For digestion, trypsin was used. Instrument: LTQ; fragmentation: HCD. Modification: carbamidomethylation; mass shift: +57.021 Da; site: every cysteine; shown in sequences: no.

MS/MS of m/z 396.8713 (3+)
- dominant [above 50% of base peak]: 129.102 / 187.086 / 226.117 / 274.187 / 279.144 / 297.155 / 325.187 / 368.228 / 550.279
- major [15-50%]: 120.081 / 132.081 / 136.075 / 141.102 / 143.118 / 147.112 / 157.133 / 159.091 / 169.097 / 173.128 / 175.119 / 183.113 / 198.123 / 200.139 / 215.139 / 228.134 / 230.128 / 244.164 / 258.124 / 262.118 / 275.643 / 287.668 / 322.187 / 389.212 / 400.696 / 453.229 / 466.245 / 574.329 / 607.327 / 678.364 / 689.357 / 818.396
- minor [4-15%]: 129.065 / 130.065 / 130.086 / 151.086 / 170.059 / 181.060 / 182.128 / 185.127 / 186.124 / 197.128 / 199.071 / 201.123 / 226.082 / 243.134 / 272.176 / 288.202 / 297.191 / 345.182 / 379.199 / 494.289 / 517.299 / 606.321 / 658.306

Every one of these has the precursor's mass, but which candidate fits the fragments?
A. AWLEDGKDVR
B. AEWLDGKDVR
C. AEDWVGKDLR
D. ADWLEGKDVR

Answer: A

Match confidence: firm
Assignments: 159.091 imm. W; 175.119 y1; 230.128 a2; 258.124 b2; 274.187 y2; 287.668 y5^2; 345.182 y6^2; 389.212 y3; 400.696 b7^2; 466.245 y8^2; 550.279 y9-H2O^2; 574.329 y5; 689.357 y6; 818.396 y7